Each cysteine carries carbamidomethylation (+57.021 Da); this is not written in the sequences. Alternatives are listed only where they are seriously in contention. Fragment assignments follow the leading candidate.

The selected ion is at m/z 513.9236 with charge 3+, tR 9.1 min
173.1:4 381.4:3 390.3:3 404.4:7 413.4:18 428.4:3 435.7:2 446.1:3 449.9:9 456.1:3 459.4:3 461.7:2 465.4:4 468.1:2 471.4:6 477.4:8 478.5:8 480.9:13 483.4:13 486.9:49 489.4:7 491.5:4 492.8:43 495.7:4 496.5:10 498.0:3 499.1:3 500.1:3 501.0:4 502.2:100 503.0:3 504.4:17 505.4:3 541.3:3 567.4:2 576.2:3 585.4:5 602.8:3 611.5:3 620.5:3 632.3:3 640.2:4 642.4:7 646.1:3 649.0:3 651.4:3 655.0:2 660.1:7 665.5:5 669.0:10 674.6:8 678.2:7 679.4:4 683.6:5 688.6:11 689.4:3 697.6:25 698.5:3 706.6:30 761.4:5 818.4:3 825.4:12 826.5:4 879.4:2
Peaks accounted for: no ion series assigned
Putative peptide: unassigned

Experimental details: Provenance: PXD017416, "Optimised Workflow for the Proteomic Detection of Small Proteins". The specimen is from Bacillus subtilis subsp. subtilis str. 168. The peptides come from proteins digested with trypsin. The data were collected using CID fragmentation. MS2 resolution: low (0.5 m/z tolerance).